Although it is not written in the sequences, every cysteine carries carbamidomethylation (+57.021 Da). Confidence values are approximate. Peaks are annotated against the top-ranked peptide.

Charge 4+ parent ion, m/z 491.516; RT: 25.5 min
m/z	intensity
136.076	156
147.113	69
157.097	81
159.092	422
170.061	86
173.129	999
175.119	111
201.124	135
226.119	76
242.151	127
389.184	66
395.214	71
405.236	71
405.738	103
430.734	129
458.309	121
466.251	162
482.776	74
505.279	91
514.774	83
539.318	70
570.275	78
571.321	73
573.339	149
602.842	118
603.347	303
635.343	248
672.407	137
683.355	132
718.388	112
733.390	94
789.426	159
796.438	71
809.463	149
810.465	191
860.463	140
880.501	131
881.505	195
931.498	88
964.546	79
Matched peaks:
136.076  imm. Y
147.113  y1+
159.092  imm. W
389.184  b3-NH3+
395.214  y7++
430.734  y8++
466.251  y9++
505.279  b4+
718.388  y6+
733.390  b6+
789.426  y7+
860.463  y8+
931.498  y9+
Peptide call: YNKVIDIWAAANDRVSK (prob. 90%)
Modified residues: none
Chemical formula: C88H139N25O26
Neutral mass: 1962.035 Da
Likely co-fragmented peptide: SIGALM[Oxidation]AHVDAVIR/3 at m/z 490.27, with y1+ 175.119, b2+ 201.124, y4+ 458.309, y5+ 573.339, y6+ 672.407, y7+ 809.463, y8+ 880.501

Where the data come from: Cleavage enzyme: trypsin. Acquired on Q Exactive with HCD.